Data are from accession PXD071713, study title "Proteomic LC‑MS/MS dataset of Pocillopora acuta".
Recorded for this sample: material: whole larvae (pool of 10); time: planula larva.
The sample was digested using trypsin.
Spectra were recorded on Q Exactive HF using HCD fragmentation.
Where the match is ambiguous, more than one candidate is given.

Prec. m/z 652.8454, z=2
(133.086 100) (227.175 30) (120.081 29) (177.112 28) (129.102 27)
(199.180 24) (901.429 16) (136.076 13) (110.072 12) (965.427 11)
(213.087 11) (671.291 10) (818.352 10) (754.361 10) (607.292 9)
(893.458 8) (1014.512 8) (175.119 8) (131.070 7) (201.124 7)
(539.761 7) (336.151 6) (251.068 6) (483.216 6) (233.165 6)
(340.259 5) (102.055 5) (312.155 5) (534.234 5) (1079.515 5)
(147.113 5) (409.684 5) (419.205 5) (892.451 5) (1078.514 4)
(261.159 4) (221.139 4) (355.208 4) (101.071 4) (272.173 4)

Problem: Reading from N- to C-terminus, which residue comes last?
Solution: Arginine, R.

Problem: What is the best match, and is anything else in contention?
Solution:
  LLIFFHDM(+15.99)PR, probability 0.99

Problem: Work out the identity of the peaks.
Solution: [(175.119, "y1"), (272.173, "y2"), (419.205, "y3"), (534.234, "y4"), (671.291, "y5"), (336.151, "y5 2+"), (818.352, "y6"), (409.684, "y6 2+"), (965.427, "y7"), (483.216, "y7 2+"), (1078.514, "y8"), (539.761, "y8 2+"), (227.175, "b2"), (340.259, "b3"), (355.208, "y3-CH4SO"), (607.292, "y5-CH4SO"), (754.361, "y6-CH4SO"), (901.429, "y7-CH4SO"), (1014.512, "y8-CH4SO"), (199.180, "a2"), (110.072, "imm(H)"), (120.081, "imm(F)"), (1079.515, "y8 isotope")]